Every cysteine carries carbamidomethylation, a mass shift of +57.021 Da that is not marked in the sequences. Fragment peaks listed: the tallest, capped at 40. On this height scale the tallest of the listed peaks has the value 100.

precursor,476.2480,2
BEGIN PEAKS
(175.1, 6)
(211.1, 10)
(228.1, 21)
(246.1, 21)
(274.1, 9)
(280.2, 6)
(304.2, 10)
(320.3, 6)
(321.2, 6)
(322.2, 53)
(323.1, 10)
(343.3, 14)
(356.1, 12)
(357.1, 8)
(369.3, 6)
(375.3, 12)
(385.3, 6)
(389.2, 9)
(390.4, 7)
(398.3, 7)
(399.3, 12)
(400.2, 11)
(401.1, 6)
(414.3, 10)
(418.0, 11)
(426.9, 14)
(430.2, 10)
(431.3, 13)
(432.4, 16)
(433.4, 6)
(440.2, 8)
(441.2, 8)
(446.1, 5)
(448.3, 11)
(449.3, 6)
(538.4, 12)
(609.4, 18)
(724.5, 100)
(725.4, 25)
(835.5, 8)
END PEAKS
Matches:
* VQDAYSIR (confident, 99%)
Mods: none | Calculated monoisotopic mass: 950.4821 Da | Matched intensity: 46% | Protein's organism: Trypanosoma cruzi | Observed mass: 950.481 Da | Stretches of unproven order: S6-I7
Ion assignments:
m/z 175.1: y1
m/z 211.1: b2-NH3
m/z 228.1: b2
m/z 343.3: b3
m/z 375.3: y3
m/z 414.3: b4
m/z 426.9: y7++
m/z 538.4: y4
m/z 609.4: y5
m/z 724.5: y6
m/z 725.4: y6 M+1
m/z 835.5: y7-NH3

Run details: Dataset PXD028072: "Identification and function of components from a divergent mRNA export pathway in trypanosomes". Taxonomy: Trypanosoma cruzi Dm28c. Conditions of this sample: strain: Dm28c; treatment: pull-down bait TceIF4AIII. The protein sample was treated with trypsin for digestion. Spectra from LTQ Orbitrap XL ETD. Fragment m/z values are accurate only to about 0.5.